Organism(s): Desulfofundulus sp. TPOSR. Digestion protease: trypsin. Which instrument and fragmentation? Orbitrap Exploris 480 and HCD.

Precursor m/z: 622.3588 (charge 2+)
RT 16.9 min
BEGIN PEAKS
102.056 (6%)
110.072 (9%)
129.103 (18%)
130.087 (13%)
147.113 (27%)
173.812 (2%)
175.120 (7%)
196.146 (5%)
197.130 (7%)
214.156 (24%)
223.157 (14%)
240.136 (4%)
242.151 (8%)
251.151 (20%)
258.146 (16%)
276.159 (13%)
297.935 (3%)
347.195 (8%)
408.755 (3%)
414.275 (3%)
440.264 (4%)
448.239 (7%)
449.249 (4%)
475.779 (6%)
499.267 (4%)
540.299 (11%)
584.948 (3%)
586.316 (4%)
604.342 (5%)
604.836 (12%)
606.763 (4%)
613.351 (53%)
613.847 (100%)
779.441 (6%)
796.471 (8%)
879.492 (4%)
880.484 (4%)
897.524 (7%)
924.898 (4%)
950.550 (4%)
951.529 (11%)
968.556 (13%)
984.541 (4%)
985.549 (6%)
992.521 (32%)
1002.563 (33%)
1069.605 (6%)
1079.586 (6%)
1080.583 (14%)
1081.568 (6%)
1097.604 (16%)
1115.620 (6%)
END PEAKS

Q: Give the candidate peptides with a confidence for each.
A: QIADRVLTAEK
How sure: confident

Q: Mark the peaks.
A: 102.056 = immonium E | 129.103 = y1-H2O | 130.087 = y1-NH3 | 147.113 = y1 | 214.156 = a2 | 242.151 = b2 | 258.146 = y2-H2O | 276.159 = y2 | 347.195 = y3 | 408.755 = y7(2+) | 440.264 = b8-H2O(2+) | 448.239 = y4 | 475.779 = b9-H2O(2+) | 540.299 = b10-H2O(2+) | 613.351 = precursor-H2O(2+) | 613.847 = precursor-NH3(2+) | 779.441 = b7-NH3 | 796.471 = b7 | 880.484 = b8-NH3 | 897.524 = b8 | 950.550 = b9-H2O | 951.529 = b9-NH3 | 968.556 = b9 | 984.541 = y9-H2O | 985.549 = y9-NH3 | 1002.563 = y9 | 1069.605 = a10 | 1079.586 = b10-H2O | 1080.583 = b10-NH3 | 1097.604 = b10

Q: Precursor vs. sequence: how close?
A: The error is +7.9 ppm relative to the theoretical m/z of 622.3539.